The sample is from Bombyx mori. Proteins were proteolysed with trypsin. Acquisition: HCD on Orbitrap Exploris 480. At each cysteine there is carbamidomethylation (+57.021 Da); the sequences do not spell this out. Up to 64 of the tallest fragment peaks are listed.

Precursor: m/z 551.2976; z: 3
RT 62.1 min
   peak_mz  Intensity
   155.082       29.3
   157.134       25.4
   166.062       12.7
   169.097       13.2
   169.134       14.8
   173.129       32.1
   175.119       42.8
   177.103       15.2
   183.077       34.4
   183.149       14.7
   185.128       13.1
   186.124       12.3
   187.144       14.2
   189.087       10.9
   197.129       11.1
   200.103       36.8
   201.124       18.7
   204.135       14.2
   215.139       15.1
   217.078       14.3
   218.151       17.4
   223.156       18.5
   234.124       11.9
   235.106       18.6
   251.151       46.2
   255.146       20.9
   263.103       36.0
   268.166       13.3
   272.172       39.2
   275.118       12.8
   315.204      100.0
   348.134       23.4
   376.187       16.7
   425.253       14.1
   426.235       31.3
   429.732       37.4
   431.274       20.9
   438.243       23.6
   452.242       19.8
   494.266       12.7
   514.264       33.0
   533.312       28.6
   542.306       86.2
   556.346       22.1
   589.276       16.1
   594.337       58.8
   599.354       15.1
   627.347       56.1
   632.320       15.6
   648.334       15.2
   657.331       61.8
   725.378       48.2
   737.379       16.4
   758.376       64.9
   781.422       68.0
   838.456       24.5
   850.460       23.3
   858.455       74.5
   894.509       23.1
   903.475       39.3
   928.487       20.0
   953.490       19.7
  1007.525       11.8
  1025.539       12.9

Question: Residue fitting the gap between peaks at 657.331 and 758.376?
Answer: Gap: 101.045 | Match: threonine (T) | Residue mass: 101.048

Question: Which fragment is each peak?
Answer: [(169.097, "b2-NH3"), (175.119, "y1"), (186.124, "b2"), (255.146, "y2-NH3"), (268.166, "IPG internal"), (272.172, "y2"), (514.264, "b5"), (542.306, "y5"), (599.354, "a6"), (627.347, "b6"), (632.320, "b13-H2O(2+)"), (657.331, "y6"), (725.378, "y14-NH3(2+)"), (758.376, "y7"), (781.422, "b8"), (894.509, "b9"), (928.487, "y9"), (1007.525, "y10-H2O"), (1025.539, "y10")]

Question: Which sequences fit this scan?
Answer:
1. KGAQEIPGLTDGNVPR [99%]

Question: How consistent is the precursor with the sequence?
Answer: Calculation gives m/z 551.2969, hence an error of +1.2 ppm.

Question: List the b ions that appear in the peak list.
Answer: b2, b5, b6, b8 and b9.

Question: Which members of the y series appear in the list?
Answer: y1, y2, y5, y6, y7, y9 and y10.